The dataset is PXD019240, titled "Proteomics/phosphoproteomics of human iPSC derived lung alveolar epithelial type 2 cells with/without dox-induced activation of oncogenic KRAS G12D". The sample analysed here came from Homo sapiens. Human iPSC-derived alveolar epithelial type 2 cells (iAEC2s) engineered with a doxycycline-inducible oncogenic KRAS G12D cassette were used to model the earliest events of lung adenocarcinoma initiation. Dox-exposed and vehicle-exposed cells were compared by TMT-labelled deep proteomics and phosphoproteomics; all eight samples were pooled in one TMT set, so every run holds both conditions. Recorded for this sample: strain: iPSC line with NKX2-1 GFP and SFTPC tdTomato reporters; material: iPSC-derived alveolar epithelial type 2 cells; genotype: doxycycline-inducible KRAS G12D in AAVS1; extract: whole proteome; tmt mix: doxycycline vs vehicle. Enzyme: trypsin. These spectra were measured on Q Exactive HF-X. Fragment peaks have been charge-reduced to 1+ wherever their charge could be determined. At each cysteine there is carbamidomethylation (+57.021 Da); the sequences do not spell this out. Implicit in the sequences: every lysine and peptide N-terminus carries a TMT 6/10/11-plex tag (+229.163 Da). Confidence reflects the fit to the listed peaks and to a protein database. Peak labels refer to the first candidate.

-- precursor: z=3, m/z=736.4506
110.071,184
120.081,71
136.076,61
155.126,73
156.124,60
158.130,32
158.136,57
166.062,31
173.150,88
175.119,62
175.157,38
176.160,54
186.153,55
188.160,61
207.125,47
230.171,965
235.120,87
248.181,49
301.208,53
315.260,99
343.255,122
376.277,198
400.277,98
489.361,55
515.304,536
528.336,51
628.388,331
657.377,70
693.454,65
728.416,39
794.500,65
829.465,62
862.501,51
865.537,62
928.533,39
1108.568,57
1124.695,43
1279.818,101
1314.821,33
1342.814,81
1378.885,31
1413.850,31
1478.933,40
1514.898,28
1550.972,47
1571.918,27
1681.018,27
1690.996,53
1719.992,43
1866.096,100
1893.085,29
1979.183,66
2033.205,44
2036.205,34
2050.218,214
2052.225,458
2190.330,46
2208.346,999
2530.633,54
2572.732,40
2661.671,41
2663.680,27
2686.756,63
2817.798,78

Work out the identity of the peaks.
376.277: y1 +K, 489.361: y2 +L, 693.454: y4 +GF, 794.500: y5 +T, 865.537: y6 +A, 1279.818: y8 +GK, 1378.885: y9 +V, 1550.972: y11 +AT, 343.255: b1 +L, 400.277: b2 +G, 528.336: b3 +Q, 657.377: b4 +E, 728.416: b5 +A, 829.465: b6 +T, 928.533: b7 +V, 1342.814: b9 +GK, 1413.850: b10 +A, 1514.898: b11 +T, 1571.918: b12 +G, 315.260: a1, 1314.821: a9, 120.081: Imm-F, 230.171: whole tag

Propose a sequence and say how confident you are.
LGQEATVGKATGFLK (confidence 0.99)

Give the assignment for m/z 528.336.
The peak at m/z 528.336 comes from b3, that is, the first 3 residues (LGQ), charge 1+.

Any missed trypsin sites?
Missed cleavages: 1; C-terminal to K9.

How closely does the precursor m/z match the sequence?
A theoretical m/z of 736.4504 puts the error at +0.3 ppm.

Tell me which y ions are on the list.
y1, y2, y4, y5, y6, y8, y9 and y11.